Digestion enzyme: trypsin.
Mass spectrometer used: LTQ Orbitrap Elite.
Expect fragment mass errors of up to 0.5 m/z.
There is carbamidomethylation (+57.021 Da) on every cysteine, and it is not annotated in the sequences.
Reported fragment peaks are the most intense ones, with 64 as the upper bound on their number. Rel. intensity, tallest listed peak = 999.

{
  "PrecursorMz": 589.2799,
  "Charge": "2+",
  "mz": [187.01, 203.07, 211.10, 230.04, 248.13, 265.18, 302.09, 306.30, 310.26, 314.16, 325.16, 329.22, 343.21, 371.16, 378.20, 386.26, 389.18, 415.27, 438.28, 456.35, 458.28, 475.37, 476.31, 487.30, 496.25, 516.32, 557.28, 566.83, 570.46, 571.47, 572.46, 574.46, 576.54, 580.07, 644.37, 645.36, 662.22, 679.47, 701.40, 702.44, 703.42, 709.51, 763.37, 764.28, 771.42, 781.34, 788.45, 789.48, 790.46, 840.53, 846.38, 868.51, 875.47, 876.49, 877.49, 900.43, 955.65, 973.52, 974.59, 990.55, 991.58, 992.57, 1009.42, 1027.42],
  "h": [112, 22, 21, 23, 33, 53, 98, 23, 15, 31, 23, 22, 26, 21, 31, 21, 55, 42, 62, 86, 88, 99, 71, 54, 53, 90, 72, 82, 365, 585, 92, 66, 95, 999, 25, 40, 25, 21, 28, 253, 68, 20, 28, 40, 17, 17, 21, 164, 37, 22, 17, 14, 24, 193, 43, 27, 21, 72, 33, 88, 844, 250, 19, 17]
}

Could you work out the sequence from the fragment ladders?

Converting the precursor at m/z 589.2799 (2+) to neutral mass gives 1176.545 Da.

The y series goes from the C-terminus, and its starting value is water plus a proton (19.018):
y? 314.16: +295.14 = unidentified residues
y? 415.27: +101.11 = T
y? 516.32: +101.05 = T
y? 645.36: +129.04 = E
y? 702.44: +57.08 = G
y? 789.48: +87.04 = S
y? 876.49: +87.01 = S
y? 991.58: +115.09 = D
From the end of the y ladder to the whole peptide (MH+): 185.97 = a gap consistent with W, or A + D, or E + G, or S + V

b series, read from the N-terminus, starting from a proton (1.007):
b? 187.01: +186.00 = a gap consistent with W, or A + D, or E + G, or S + V
b? 302.09: +115.08 = D
b? 389.18: +87.09 = S
b? 476.31: +87.13 = S
b? 662.22: +185.91 = a gap consistent with W, or A + D, or E + G, or S + V
b? 763.37: +101.15 = T
b? 1027.42: +264.05 = a gap consistent with T + Y
MH+ minus water minus the last b ion: 132.12 = unidentified residues

Joining the ladders at b 1027.42 and y 314.16: 163.02 = Y

The steps fix [186.00]DSSGETTY[132.12], where a mass stands for residues that they leave open.

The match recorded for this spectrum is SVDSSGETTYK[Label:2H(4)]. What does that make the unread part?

SV accounts for the 186.00 gap (calc. 186.100).
K[Label:2H(4)] accounts for the 132.12 gap (calc. 132.120).
Calculated mass 1176.545 Da; observed 1176.545 Da.

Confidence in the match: 0.99
Interpreted peaks: 314.16 -> y2 +YK[Label:2H(4)], 415.27 -> y3 +T, 516.32 -> y4 +T, 645.36 -> y5 +E, 702.44 -> y6 +G, 789.48 -> y7 +S, 876.49 -> y8 +S, 991.58 -> y9 +D, 496.25 -> y9(2+), 187.01 -> b2 +SV, 302.09 -> b3 +D, 389.18 -> b4 +S, 476.31 -> b5 +S, 662.22 -> b7 +GE, 763.37 -> b8 +T, 1027.42 -> b10 +TY, 771.42 -> y7-18, 973.52 -> y9-18, 371.16 -> b4-18, 458.28 -> b5-18, 644.37 -> b7-18, 846.38 -> b9-18, 1009.42 -> b10-18, 580.07 -> precursor-18(2+), 703.42 -> y6+i, 790.46 -> y7+i, 877.49 -> y8+i, 974.59 -> y9-18+i, 992.57 -> y9+i